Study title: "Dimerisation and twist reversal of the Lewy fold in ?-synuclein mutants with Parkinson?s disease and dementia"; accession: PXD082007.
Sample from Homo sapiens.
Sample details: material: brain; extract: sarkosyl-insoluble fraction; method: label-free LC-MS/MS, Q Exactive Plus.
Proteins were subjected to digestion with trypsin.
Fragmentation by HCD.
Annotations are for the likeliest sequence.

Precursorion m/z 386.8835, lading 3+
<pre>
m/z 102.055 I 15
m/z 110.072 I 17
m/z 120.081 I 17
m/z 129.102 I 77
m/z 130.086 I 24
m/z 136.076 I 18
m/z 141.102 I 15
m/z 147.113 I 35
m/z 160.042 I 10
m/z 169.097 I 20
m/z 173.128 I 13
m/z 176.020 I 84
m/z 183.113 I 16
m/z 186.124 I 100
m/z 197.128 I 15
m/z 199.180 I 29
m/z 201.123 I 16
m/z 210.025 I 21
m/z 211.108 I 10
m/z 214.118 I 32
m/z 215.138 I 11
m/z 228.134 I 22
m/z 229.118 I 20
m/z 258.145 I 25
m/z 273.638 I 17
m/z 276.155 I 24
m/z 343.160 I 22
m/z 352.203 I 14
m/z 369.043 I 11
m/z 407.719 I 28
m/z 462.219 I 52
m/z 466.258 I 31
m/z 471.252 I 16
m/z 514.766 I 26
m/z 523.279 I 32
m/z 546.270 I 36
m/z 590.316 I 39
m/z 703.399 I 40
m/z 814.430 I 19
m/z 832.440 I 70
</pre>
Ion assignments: 186.124 internal KG | 129.102 y1-H2O | 832.440 y7 | 462.219 y4 | 703.399 y6 | 590.316 y5 | 147.113 y1 | 523.279 y9^2 | 214.118 internal NV | 466.258 y8^2 | 407.719 y7-H2O^2 | 514.766 y9-NH3^2 | 258.145 y2-H2O | 276.155 y2 | 130.086 y1-NH3 | 228.134 b2 | 343.160 internal NVE | 229.118 internal VE | 814.430 y7-H2O | 201.123 internal VE-CO | 102.055 Imm-E | 352.203 y6^2 | 211.108 b2-NH3
Best candidate: INVEIKGEEK
Conf.: firm, 99%
Lower-ranked matches: none close
Modified residues: none | Monoisotopic mass: 1157.6292 Da | Precursor mass error: -0.5 ppm | Share of listed intensity explained: 68% | Bonds covered: 8 of 9 | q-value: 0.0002 | Protein match: Protein unc-13 homolog C (UNC13C, Q8NB66) | Species: Homo sapiens | Measured neutral mass: 1157.629 Da